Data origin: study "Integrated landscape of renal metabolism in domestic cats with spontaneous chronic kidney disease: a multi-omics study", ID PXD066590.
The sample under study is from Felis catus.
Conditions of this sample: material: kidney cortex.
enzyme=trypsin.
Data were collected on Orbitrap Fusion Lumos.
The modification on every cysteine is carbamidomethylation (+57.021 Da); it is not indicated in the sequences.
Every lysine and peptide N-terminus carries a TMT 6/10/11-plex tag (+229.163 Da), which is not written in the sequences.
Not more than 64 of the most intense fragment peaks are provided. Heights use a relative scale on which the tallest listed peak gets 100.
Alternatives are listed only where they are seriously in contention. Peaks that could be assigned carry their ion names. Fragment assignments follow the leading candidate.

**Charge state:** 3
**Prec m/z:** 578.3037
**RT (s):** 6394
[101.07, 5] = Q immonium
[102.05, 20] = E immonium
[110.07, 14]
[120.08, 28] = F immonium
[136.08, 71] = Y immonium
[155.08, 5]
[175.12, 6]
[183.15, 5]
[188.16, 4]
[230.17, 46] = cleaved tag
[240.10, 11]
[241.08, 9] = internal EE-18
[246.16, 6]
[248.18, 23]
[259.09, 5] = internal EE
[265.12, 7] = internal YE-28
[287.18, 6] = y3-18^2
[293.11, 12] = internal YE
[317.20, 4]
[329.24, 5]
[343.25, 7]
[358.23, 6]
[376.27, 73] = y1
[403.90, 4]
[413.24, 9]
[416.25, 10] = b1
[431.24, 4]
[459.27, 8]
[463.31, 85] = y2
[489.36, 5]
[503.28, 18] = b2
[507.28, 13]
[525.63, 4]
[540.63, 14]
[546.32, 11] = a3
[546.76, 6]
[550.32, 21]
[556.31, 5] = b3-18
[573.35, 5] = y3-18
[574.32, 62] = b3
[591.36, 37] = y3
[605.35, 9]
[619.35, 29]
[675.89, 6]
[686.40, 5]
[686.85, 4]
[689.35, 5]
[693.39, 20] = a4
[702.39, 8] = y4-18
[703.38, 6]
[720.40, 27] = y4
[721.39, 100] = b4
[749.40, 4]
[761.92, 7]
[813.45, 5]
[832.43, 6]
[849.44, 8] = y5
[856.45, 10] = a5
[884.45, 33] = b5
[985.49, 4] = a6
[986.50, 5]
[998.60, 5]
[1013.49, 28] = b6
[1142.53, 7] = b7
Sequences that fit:
1. WSAFYEEQSK, confident
Precursor error: +1.1 ppm
Bond coverage: 9 of 9
Stretches of unproven order: none